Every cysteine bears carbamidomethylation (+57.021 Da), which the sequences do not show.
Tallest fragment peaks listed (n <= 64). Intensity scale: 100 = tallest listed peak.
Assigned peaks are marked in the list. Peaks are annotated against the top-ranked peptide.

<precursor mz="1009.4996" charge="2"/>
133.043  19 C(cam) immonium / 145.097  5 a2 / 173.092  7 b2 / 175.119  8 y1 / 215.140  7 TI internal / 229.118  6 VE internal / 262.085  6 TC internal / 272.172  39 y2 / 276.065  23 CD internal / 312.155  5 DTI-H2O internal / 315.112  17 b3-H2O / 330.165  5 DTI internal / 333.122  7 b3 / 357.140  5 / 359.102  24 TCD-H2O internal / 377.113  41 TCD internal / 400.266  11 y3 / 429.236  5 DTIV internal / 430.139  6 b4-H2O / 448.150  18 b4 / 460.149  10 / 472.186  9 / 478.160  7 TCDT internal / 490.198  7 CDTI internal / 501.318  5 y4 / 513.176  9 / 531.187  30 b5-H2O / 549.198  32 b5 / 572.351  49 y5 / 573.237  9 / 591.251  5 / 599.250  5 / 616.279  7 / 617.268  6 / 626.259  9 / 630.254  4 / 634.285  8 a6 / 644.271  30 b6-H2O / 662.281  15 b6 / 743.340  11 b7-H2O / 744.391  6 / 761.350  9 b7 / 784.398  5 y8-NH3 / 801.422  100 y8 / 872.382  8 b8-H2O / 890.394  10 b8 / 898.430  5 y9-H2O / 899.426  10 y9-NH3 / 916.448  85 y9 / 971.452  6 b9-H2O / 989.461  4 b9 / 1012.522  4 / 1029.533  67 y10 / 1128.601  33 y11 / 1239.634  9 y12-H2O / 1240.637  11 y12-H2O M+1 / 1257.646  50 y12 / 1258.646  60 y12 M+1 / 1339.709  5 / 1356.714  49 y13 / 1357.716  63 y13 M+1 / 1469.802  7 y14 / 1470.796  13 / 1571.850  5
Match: ATCDTIVEVLN[Deamidated]GGDATKPR 99%
Modified residues: deamidation on N11
Chemical formula: C83H140N24O32S
Calculated mass: 2016.9786 Da
Intensity explained: 90%
Bonds covered: 15 of 18
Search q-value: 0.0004
Precursor neutral mass: 2016.985 Da

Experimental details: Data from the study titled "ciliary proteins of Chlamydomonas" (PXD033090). Organism: Chlamydomonas reinhardtii. The sample was digested using trypsin. The instrument in this experiment was Q Exactive HF; ions were fragmented by HCD.